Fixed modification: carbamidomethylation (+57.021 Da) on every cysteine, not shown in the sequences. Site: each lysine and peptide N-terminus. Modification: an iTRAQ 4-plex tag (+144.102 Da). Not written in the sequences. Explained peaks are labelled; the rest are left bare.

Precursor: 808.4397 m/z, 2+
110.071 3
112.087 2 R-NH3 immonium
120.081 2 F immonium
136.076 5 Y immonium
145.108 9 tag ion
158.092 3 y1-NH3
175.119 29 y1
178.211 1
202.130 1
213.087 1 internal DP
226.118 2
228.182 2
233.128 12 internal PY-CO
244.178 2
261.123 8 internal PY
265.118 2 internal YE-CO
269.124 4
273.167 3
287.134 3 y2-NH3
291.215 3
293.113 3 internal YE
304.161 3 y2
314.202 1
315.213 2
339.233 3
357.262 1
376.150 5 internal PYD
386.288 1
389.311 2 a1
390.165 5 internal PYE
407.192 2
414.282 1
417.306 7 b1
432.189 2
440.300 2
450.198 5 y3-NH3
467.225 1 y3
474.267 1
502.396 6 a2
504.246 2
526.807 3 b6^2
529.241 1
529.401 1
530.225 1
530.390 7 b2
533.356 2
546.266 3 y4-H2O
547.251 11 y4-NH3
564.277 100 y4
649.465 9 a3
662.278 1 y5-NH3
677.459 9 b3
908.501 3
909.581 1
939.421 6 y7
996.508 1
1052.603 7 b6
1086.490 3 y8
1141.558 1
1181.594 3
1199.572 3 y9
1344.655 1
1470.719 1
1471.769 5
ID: KLFPYDPYER 0.99
PTMs: only the fixed ones | Formula: C72[13C]6H114N16[15N]2O19 | Theoretical neutral mass: 1614.8650 Da | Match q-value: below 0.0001 | From protein: Glutathione S-transferase omega-2 (Gsto2, Q8K2Q2) | Species: Mus musculus | Residues the ladder does not order: P4-D6

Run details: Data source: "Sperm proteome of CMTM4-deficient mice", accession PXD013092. Sample organism: Mus musculus. The proteins had been digested by trypsin. The instrument used was Q Exactive.